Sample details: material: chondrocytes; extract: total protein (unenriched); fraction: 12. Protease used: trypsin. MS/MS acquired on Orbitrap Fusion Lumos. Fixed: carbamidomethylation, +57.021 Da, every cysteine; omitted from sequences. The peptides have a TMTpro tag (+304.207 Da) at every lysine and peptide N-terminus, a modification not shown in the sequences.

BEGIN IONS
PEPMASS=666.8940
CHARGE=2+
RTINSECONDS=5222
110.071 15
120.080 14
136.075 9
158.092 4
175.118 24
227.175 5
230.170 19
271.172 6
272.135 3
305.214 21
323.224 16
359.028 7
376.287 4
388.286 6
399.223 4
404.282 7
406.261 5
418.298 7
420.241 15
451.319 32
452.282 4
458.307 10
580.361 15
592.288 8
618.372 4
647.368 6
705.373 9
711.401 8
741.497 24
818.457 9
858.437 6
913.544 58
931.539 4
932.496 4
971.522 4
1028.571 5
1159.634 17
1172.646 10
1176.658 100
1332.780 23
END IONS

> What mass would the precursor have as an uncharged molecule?
Applying (m/z − 1.00728) × 2 yields 1331.773 Da.

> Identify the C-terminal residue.
R, that is, arginine.

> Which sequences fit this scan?
  DNIVEGIIR | 99%

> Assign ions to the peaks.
{"913.54": "y8", "175.12": "y1", "1332.78": "parent", "305.21": "cleaved tag", "420.24": "b1", "458.31": "y4", "271.17": "y2-17", "647.37": "b3", "932.50": "b6", "158.09": "y1-17", "399.22": "IVEG internal"}

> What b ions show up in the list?
b1, b3 and b6.